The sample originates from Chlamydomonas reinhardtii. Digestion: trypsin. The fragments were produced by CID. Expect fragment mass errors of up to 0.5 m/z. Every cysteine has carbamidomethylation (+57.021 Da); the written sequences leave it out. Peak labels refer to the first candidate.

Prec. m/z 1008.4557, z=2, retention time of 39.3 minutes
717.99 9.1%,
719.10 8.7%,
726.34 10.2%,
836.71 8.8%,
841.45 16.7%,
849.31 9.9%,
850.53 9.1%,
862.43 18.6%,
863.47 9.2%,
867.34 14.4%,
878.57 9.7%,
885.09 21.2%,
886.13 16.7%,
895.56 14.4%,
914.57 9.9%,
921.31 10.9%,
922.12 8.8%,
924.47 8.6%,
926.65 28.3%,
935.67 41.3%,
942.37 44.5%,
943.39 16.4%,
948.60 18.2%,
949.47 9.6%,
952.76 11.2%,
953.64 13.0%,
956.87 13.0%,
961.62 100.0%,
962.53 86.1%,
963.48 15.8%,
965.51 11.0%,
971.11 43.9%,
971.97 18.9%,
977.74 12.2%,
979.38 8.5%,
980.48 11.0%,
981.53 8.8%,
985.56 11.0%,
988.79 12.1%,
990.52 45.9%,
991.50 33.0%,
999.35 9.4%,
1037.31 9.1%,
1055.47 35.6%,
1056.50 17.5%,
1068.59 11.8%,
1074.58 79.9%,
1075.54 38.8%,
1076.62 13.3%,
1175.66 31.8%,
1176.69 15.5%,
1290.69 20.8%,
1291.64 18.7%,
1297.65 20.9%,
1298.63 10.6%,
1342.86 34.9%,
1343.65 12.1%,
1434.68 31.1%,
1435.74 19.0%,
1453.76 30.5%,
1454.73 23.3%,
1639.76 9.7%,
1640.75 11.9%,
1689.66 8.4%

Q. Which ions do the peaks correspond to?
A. 961.62: b9 | 1074.58: b10 | 942.37: y9 | 971.11: b18^2+ | 935.67: b17^2+ | 1075.54: b10 13C | 1055.47: y10 | 1175.66: b11 | 1453.76: b13 | 1454.73: b13 13C | 885.09: b16^2+ | 1290.69: b12 | 1291.64: b12 13C | 862.43: b8 | 1056.50: y10 13C | 841.45: y8 | 943.39: y9 13C | 1176.69: b11 13C | 1640.75: b15 13C | 726.34: y7 | 1639.76: b15 | 999.35: prec-H2O^2+ | 863.47: b8 13C | 1689.66: y16

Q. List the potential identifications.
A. KVVGCSCAVITDYGEETAG, probability 99%